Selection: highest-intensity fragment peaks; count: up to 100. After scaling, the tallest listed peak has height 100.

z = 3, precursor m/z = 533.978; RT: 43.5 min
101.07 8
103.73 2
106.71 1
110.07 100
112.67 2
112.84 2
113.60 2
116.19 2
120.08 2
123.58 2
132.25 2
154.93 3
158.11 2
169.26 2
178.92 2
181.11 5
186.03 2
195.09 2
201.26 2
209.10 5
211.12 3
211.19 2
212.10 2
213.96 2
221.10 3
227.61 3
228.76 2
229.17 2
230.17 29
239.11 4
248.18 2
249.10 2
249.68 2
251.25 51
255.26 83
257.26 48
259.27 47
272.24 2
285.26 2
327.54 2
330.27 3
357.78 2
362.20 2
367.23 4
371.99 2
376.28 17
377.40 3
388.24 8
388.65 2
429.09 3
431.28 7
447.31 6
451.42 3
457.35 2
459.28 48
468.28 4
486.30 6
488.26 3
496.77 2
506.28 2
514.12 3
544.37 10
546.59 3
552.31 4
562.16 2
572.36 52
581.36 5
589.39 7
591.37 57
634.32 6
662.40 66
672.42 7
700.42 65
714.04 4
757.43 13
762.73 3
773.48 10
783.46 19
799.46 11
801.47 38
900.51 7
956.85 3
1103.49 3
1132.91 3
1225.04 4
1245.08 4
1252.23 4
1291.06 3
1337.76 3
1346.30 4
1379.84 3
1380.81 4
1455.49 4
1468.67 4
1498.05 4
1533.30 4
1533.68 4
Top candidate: [TMT6plex]-GTALQTHAGSAK[TMT6plex]
P(correct): 99%
Alternatives: none
Formula: C63[13C]8H120N18[15N]2O21; Monoisotopic mass: 1598.9146 Da; Intensity explained: 58%; Backbone bonds with an ion: 9 of 11; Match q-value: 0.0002
Fragment ions: 376.28 y1+; 447.31 y2+; 591.37 y4+; 662.40 y5+; 799.46 y6+; 900.51 y7+; 388.24 b2+; 459.28 b3+; 572.36 b4+; 700.42 b5+; 801.47 b6+; 506.28 y8-NH3++; 783.46 b6-H2O+; 496.77 b8-NH3++; 431.28 a3+; 544.37 a4+; 672.42 a5+; 773.48 a6+; 181.11 int HA-CO; 209.10 int HA; 211.12 int TH-CO; 221.10 int TH-H2O; 239.11 int TH; 101.07 immonium Q; 110.07 immonium H; 230.17 cleaved tag

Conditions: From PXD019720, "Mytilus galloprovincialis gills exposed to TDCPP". Sample organism: Mytilus galloprovincialis. Recorded for this sample: run type: fraction series; material: gills; mixed conditions: control, solvent control (acetone) and TDCPP 10 µg/L at 7 and 28 days; extract: high pH reversed-phase peptide fraction; fraction: fraction 7. The digest was prepared with trypsin. The mass spectrometer was LTQ Orbitrap Elite.